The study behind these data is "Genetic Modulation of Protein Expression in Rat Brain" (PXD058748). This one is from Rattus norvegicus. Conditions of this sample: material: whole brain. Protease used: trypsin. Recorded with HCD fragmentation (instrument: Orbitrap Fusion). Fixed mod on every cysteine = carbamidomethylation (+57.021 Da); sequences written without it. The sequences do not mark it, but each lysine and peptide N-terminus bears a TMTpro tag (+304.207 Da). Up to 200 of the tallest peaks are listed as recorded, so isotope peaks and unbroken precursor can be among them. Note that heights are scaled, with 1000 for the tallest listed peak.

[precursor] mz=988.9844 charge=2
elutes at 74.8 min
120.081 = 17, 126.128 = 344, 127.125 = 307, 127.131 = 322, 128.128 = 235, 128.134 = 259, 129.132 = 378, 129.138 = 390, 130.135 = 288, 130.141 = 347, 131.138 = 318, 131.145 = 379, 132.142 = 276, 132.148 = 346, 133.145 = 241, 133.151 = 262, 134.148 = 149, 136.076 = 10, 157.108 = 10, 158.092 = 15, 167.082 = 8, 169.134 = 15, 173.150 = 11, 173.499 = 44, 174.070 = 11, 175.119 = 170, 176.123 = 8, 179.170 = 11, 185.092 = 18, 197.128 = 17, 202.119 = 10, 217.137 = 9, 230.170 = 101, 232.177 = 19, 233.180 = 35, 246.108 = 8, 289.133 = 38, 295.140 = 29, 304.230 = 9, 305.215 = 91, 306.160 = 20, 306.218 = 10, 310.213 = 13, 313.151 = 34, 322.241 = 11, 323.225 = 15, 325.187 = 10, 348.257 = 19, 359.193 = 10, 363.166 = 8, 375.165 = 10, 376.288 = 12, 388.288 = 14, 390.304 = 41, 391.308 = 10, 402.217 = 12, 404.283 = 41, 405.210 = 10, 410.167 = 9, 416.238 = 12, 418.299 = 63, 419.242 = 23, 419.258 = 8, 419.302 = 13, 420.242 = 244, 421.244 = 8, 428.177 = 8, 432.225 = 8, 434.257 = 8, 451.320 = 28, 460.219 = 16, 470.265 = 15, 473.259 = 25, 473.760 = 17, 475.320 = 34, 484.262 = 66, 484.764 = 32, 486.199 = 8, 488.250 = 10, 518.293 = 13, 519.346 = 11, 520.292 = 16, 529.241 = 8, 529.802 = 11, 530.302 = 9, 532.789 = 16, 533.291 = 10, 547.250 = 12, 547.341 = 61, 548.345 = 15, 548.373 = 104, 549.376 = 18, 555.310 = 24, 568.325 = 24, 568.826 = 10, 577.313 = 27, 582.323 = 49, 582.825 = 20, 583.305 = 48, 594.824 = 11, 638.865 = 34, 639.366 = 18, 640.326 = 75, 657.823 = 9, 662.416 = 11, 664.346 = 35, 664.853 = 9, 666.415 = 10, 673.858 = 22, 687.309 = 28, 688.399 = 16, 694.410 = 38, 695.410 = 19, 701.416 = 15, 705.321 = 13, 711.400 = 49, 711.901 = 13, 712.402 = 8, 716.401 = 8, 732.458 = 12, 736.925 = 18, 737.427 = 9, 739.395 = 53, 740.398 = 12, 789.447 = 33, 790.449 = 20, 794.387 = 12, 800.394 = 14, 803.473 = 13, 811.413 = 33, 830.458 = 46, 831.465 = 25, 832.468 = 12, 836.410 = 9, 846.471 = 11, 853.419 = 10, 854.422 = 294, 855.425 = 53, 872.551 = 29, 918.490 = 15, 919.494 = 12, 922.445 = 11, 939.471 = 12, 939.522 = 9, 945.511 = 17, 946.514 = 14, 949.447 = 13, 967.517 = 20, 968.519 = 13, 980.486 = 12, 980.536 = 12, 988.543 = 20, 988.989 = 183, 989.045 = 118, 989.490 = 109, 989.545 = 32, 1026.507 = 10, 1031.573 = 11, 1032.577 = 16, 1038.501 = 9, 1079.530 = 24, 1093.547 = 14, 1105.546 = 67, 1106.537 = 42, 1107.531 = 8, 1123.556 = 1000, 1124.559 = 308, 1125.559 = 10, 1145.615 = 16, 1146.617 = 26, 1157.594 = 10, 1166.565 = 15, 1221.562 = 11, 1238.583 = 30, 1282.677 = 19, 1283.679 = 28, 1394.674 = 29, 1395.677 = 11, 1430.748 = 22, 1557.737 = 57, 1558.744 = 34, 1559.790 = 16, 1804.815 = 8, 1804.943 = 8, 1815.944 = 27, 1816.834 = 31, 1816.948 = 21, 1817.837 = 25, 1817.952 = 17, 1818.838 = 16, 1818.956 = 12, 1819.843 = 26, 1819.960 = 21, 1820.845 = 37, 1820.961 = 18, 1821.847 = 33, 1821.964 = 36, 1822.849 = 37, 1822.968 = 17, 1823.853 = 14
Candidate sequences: {"DYGVDPSQFSGTLMR": "99%"}
Elemental formula: C80[13C]7H134N20[15N]2O28S
Calculated mass: 1975.9634 Da
Error: -4.6 ppm
Precursor neutral mass: 1975.954 Da
Order not shown by the fragments: none
Ions assigned: 175.119 [y1], 306.160 [y2], 419.242 [y3], 520.292 [y4], 577.313 [y5], 664.346 [y6], 811.413 [y7], 939.471 [y8], 1026.507 [y9], 1123.556 [y10], 1238.583 [y11], 1394.674 [y13], 1557.737 [y14], 420.242 [b1], 583.305 [b2], 640.326 [b3], 739.395 [b4], 854.422 [b5], 1038.501 [b7], 1166.565 [b8], 157.108 [y1-H2O], 158.092 [y1-NH3], 289.133 [y2-NH3], 402.217 [y3-NH3], 794.387 [y7-NH3], 922.445 [y8-NH3], 1105.546 [y10-H2O], 1221.562 [y11-NH3], 836.410 [b5-H2O], 555.310 [a2], 711.400 [a4], 988.989 [precursor^2], 167.082 [int PS-H2O], 185.092 [int PS], 246.108 [int SGT], 295.140 [int PSQ-H2O], 313.151 [int PSQ], 359.193 [int SGTL], 363.166 [int SQF], 428.177 [int DPSQ], 460.219 [int PSQF], 547.250 [int PSQFS], 120.081 [imm. F], 136.076 [imm. Y], 305.215 [whole tag], 126.128 [reporter ion], 127.125 [reporter ion], 127.131 [reporter ion], 128.128 [reporter ion], 128.134 [reporter ion], 129.132 [reporter ion], 129.138 [reporter ion], 130.135 [reporter ion], 130.141 [reporter ion], 131.138 [reporter ion], 131.145 [reporter ion], 132.142 [reporter ion], 132.148 [reporter ion], 133.145 [reporter ion], 133.151 [reporter ion], 134.148 [reporter ion], 176.123 [y1 iso1], 306.218 [whole tag iso1], 421.244 [b1 iso1], 712.402 [a4 iso1], 740.398 [b4 iso1], 855.425 [b5 iso1], 989.490 [precursor^2 iso1], 1124.559 [y10 iso1], 1125.559 [y10 iso2], 1395.677 [y13 iso1], 1558.744 [y14 iso1]
Probably co-isolated: LEFHNIETGIITER, charge 2, m/z 988.54; its peaks: 405.210 [y3], 518.293 [y4], 547.341 [b2], 688.399 [y6], 694.410 [b3], 789.447 [y7], 831.465 [b4], 918.490 [y8], 945.511 [b5], 1031.573 [y9], 1145.615 [y10], 1282.677 [y11]